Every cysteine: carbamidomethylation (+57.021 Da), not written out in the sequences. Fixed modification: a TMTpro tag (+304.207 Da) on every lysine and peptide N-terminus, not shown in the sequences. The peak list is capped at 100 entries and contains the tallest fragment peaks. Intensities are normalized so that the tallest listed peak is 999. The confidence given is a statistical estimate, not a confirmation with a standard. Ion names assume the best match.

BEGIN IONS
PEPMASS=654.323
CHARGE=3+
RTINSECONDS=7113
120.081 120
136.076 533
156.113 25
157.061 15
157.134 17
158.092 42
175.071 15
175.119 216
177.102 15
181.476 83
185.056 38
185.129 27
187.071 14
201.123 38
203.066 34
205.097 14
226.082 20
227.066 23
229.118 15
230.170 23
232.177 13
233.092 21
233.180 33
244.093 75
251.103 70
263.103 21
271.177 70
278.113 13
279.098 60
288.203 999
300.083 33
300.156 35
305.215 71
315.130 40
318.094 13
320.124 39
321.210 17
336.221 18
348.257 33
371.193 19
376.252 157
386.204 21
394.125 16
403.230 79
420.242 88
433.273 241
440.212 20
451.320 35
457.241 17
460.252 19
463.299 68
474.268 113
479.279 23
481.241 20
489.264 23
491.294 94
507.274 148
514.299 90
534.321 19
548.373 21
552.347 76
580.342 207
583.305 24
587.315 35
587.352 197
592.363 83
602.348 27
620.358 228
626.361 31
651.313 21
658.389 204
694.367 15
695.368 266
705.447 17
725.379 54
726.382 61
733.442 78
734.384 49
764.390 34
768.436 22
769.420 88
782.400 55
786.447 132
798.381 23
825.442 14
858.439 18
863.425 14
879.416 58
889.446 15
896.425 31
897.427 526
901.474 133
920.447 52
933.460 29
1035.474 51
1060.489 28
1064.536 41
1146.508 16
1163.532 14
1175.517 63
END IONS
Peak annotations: 120.081 -> Imm-F, 136.076 -> Imm-Y, 157.134 -> int AL-CO, 158.092 -> y1-NH3, 175.071 -> int DS-CO, 175.119 -> y1, 177.102 -> int GF-CO, 185.056 -> int DS-H2O, 185.129 -> int AL, 187.071 -> int AD, 201.123 -> int DI-CO, 203.066 -> int DS, 205.097 -> int GF, 229.118 -> int DI, 244.093 -> int DQ, 251.103 -> int DY-CO, 263.103 -> int FD, 271.177 -> y2-NH3, 279.098 -> int DY, 288.203 -> y2, 300.083 -> int DSD-H2O, 300.156 -> int LAD, 305.215 -> cleaved tag, 315.130 -> int DQA, 318.094 -> int DSD, 320.124 -> int GFD, 348.257 -> a1, 371.193 -> int ALAD, 376.252 -> b1, 386.204 -> y3-NH3, 394.125 -> int DYD, 403.230 -> y3, 433.273 -> b2, 457.241 -> y4-NH3, 474.268 -> y4, 552.347 -> a3, 580.342 -> b3, 587.352 -> y5, 658.389 -> y6, 695.368 -> b4, 764.390 -> b5-H2O, 768.436 -> y7-H2O, 769.420 -> y7-NH3, 782.400 -> b5, 786.447 -> y7, 879.416 -> b6-H2O, 897.427 -> b6, 901.474 -> y8, 1060.489 -> b7, 1064.536 -> y9, 1175.517 -> b8
Top candidate: AGFDSDYDQALADIR
Match confidence: 0.99
PTMs: only the fixed ones
Calculated monoisotopic mass: 1959.9499 Da
Intensity explained: 74%
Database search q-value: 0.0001
Measured neutral mass: 1959.947 Da
Order not fixed by the main ion series: none

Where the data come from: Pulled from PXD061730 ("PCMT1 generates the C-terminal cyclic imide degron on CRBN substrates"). Organisms in this study: Homo sapiens and Mus musculus. The sample: run type: fraction series; material: hippocampus; tmt channels: wild type and Crbn knockout mice (4 each); fraction: 14. The peptides come from proteins digested with trypsin. Instrument: Orbitrap Eclipse (fragmentation by HCD).